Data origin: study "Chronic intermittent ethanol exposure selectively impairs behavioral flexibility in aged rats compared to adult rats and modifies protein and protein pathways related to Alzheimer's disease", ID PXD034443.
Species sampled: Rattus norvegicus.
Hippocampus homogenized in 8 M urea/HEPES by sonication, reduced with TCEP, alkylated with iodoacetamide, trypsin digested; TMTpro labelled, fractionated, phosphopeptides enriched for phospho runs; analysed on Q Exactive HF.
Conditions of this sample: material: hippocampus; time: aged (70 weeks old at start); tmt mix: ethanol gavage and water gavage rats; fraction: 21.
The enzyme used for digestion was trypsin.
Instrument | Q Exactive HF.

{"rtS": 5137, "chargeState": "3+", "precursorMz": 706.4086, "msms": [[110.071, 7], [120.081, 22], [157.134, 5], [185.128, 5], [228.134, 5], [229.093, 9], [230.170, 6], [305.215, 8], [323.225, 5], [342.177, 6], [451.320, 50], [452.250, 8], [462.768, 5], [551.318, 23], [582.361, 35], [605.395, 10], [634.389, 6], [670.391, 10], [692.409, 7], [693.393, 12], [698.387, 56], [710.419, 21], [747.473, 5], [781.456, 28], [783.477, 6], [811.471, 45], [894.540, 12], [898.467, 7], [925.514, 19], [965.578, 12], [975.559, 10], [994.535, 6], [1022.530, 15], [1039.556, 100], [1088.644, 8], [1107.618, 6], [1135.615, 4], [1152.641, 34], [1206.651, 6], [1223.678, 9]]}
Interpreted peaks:
1039.56  b6
698.39  b3
451.32  y1
811.47  b4
582.36  y2
1152.64  b7
781.46  y4
551.32  b2
120.08  immonium F
710.42  y3
925.51  b5
1022.53  b6-NH3
693.39  y3-NH3
894.54  y5
965.58  y6
975.56  b6-CH4SO
670.39  a3
229.09  internal NN
1223.68  b8
452.25  b1
1088.64  b7-CH4SO
305.22  whole tag
692.41  y3-H2O
783.48  a4
342.18  internal INN
634.39  b3-CH4SO
1206.65  b8-NH3
228.13  internal IN
747.47  b4-CH4SO
185.13  internal IA
157.13  internal IA-CO
1135.62  b7-NH3
Leading candidate: [+304.2071]-M[+15.9949]VFINNIALAQMK[+304.2071] (high)
Mods: a TMTpro tag on the N-terminus, oxidation on M1 and a TMTpro tag on K13
Elemental formula: C83[13C]14H163N19[15N]4O24S2
Mass error: +0.3 ppm
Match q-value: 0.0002
Neutral mass: 2116.204 Da